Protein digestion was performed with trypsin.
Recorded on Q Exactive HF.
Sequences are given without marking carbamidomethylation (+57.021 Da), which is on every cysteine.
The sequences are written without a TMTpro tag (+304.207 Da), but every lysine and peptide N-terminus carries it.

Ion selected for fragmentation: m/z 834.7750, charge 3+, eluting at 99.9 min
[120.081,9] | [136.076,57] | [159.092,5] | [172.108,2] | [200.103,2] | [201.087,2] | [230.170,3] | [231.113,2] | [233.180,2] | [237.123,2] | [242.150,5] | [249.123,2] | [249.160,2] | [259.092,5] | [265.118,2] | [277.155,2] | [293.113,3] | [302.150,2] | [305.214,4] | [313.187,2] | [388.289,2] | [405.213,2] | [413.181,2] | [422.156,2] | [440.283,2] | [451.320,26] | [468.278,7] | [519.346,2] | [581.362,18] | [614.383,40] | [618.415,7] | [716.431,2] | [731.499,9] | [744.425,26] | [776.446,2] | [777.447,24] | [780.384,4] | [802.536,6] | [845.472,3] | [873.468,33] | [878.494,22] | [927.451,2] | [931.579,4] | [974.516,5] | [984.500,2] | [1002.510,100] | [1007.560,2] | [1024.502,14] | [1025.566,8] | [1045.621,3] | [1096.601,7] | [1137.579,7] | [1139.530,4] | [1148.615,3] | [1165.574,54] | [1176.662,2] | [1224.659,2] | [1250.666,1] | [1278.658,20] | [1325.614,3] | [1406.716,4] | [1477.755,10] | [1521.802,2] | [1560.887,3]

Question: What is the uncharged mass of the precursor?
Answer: 2501.303 Da, which is the difference m/z − 1.00728 multiplied by 3.

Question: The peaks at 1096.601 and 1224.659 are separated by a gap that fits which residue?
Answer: The residue matching the gap of 128.058 is glutamine (Q), residue mass 128.059.

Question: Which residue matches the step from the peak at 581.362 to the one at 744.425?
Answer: Between the peaks lies a gap of 163.063, matching tyrosine (Y), for which the residue mass is 163.063.

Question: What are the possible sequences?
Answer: YLYEEYLQAFTYYK 99%

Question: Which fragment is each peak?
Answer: y1 at 451.320, y2 at 614.383, y3 at 777.447, y4 at 878.494, y5 at 1025.566, y6 at 1096.601, y7 at 1224.659, b1 at 468.278, b2 at 581.362, b3 at 744.425, b4 at 873.468, b5 at 1002.510, b6 at 1165.574, b7 at 1278.658, b8 at 1406.716, b9 at 1477.755, y5-H2O at 1007.560, b5-H2O at 984.500, a1 at 440.283, a3 at 716.431, a4 at 845.472, a5 at 974.516, a6 at 1137.579, a7 at 1250.666, int(QA-CO) at 172.108, int(QA) at 200.103, int(FT-H2O) at 231.113, int(TY-CO) at 237.123, int(LQ) at 242.150, int(FT) at 249.123, int(LY-CO) at 249.160, int(EE) at 259.092, int(TY) at 265.118, int(LY) at 277.155, int(YE) at 293.113, int(LQA) at 313.187, int(YLQ) at 405.213, int(YEE) at 422.156, immonium F at 120.081, immonium Y at 136.076, cleaved tag at 305.214
Probably co-isolated: LTVIAENMWDPFSTTQTSR [z=3] - b2 at 519.346, b3 at 618.415, b4 at 731.499, y7 at 780.384, b5 at 802.536, y8 at 927.451, b6 at 931.579, y9 at 1024.502, b7 at 1045.621, y10 at 1139.530, b8 at 1176.662, y11 at 1325.614